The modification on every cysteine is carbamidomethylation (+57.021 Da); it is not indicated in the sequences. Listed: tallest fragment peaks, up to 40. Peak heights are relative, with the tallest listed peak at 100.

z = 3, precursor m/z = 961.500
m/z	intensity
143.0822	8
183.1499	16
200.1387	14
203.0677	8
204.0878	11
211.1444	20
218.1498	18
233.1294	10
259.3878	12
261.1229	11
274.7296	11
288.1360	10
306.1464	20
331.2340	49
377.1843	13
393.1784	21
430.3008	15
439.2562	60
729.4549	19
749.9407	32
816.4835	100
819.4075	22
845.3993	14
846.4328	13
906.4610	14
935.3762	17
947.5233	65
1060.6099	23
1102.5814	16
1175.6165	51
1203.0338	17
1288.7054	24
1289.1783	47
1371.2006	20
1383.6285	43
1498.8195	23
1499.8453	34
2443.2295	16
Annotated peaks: 218.1498 [y2 +AK], 331.2340 [y3 +L], 430.3008 [y4 +V], 729.4549 [y7 +DAL], 816.4835 [y8 +S], 947.5233 [y9 +M], 1060.6099 [y10 +L], 1175.6165 [y11 +D], 1288.7054 [y12 +L], 749.9407 [y14++ +PL], 143.0822 [b2 +AA], 306.1464 [b3 +Y], 393.1784 [b4 +S], 1383.6285 [b12], 200.1387 [y2-H2O], 288.1360 [b3-H2O], 183.1499 [int. PL-CO], 203.0677 [int. SD], 211.1444 [int. PL], 377.1843 [int. YNV], 439.2562 [int. PLLD]
Peptide: AAYSFYNVHTQTPLLDLMSDALVLAK selected as M+1
P(correct): 0.90
Not ruled out: none in contention
Elemental formula: C132H205N31O39S; Calculated mass: 2880.4732 Da; Source protein: Glycylpeptide N-tetradecanoyltransferase 1 (NMT1, P30419); Position in protein: 418-443; Stretches of unproven order: F5-T12, P13-L14, D20-L22, A25-K26

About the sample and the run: The biological material was derived from Homo sapiens. Experimental condition: strain: HEK293T; material: virus-like particles; genotype: GAG-eDHFR bait; treatment: vehicle (DMSO). Digestion was done with trypsin. Fragmentation was done with HCD.